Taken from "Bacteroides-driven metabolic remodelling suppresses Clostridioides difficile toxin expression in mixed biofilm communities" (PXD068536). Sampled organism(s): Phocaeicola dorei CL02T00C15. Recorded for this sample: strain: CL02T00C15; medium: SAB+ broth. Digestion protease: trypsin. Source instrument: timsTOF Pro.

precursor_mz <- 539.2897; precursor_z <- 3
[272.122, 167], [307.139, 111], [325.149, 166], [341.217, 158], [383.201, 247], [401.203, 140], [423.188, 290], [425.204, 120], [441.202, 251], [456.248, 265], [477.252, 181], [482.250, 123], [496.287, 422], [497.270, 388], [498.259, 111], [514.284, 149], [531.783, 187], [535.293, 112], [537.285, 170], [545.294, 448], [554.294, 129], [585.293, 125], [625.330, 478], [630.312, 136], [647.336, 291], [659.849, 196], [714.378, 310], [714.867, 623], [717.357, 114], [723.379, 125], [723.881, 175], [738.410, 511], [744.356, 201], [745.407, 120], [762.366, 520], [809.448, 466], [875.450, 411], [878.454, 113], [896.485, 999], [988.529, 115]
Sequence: GLQEVTILDENKEK (0.90)
Monoisotopic mass: 1614.8465 Da; Mass error: +0.5 ppm; Intensity explained: 32%; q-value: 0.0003
Matched peaks:
[272.122, 167] = ?, [307.139, 111] = ?, [325.149, 166] = ?, [341.217, 158] = ?, [383.201, 247] = ?, [401.203, 140] = ?, [423.188, 290] = ?, [425.204, 120] = ?, [441.202, 251] = ?, [456.248, 265] = ?, [477.252, 181] = ?, [482.250, 123] = ?, [496.287, 422] = ?, [497.270, 388] = ?, [498.259, 111] = ?, [514.284, 149] = ?, [531.783, 187] = ?, [535.293, 112] = ?, [537.285, 170] = ?, [545.294, 448] = y9²⁺, [554.294, 129] = ?, [585.293, 125] = ?, [625.330, 478] = ?, [630.312, 136] = y5-NH3, [647.336, 291] = y5, [659.849, 196] = ?, [714.378, 310] = y12-H2O²⁺, [714.867, 623] = y12-NH3²⁺, [717.357, 114] = ?, [723.379, 125] = y12²⁺, [723.881, 175] = y12²⁺+i, [738.410, 511] = ?, [744.356, 201] = y6-H2O, [745.407, 120] = ?, [762.366, 520] = y6, [809.448, 466] = ?, [875.450, 411] = y7, [878.454, 113] = ?, [896.485, 999] = ?, [988.529, 115] = y8